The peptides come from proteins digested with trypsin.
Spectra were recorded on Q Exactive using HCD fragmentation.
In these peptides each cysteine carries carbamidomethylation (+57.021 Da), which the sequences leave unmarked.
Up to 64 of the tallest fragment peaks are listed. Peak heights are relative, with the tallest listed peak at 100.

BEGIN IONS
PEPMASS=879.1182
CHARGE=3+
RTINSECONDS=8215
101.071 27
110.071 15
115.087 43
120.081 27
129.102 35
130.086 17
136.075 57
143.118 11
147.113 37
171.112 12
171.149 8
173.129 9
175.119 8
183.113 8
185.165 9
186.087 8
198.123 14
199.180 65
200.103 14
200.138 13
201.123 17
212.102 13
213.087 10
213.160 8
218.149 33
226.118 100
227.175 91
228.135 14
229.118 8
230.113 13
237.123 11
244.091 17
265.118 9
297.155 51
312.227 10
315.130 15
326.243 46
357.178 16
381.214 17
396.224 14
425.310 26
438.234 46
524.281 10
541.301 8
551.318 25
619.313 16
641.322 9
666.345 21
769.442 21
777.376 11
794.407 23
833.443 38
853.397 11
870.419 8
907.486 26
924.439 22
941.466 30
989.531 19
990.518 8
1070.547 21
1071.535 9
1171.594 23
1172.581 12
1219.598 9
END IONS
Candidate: LLAQDNSQAPQAVQTYLQDIGYAK (firm)
Mods: none
Precursor error: +1.5 ppm
Explained intensity: 74%
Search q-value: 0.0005
Order not fixed by the main ion series: A3-D5, N6-A9, P10-Q14
Marked peaks: y1 at 147.113, y2 at 218.149, y3 at 381.214, y4 at 438.234, y5 at 551.318, y6 at 666.345, y7 at 794.407, y8 at 907.486, y9 at 1070.547, y10 at 1171.594, b2 at 227.175, b5 at 541.301, b9 at 941.466, y1-H2O at 129.102, y1-NH3 at 130.086, y2-H2O at 200.138, y2-NH3 at 201.123, y7-NH3 at 777.376, y11-H2O(2+) at 641.322, b8-NH3 at 853.397, b9-NH3 at 924.439, b12-H2O at 1219.598, a2 at 199.180, int. AV-CO at 143.118, int. AV at 171.112, int. PQ-CO at 198.123, int. AQ at 200.103, int. QT-H2O at 212.102, int. PQ at 226.118, int. VQ at 228.135, int. DI at 229.118, int. QT at 230.113, int. TY-CO at 237.123, int. QD at 244.091, int. TY at 265.118, int. QAP at 297.155, int. AQD at 315.130, int. LQD at 357.178, int. PQAV at 396.224, int. PQAVQ at 524.281, imm. Q at 101.071, imm. Y at 136.075